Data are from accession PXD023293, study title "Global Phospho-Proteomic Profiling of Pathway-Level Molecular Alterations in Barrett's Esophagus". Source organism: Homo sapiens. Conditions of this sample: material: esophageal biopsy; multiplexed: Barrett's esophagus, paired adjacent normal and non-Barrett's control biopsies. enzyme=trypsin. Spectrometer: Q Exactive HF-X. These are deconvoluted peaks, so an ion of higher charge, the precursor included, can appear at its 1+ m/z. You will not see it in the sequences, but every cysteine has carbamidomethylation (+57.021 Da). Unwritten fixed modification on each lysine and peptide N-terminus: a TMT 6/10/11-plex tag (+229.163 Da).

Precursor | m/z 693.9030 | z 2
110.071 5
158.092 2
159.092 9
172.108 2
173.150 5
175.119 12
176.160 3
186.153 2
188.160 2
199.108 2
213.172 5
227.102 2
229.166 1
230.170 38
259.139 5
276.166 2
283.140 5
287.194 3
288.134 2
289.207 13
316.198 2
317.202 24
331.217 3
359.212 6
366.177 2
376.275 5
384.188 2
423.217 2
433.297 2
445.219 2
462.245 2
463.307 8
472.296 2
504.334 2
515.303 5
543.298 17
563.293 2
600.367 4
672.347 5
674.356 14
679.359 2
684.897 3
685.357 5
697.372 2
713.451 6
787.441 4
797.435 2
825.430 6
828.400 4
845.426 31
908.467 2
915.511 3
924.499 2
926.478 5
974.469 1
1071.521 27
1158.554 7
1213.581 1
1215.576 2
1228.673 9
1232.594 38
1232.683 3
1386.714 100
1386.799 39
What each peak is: y1 +K (376.28), y2 +S (463.31), y3 +H (600.37), y4 +L (713.45), y6 +SD (915.51), b1 +E (359.21), b2 +L (472.30), b4 +SD (674.36), b5 +L (787.44), b6 +H (924.50), a1 (331.22), p-H2O(2+) (684.90), p (1386.80), imm H (110.07), whole tag (230.17)
Putative IDs:
1) ELSDLHSK: strong
Modified residues: only the fixed ones; Molecular formula: C55[13C]8H105N13[15N]2O19; Precursor mass error: -0.4 ppm; Taxon: Homo sapiens; Order taken from the database: S3-D4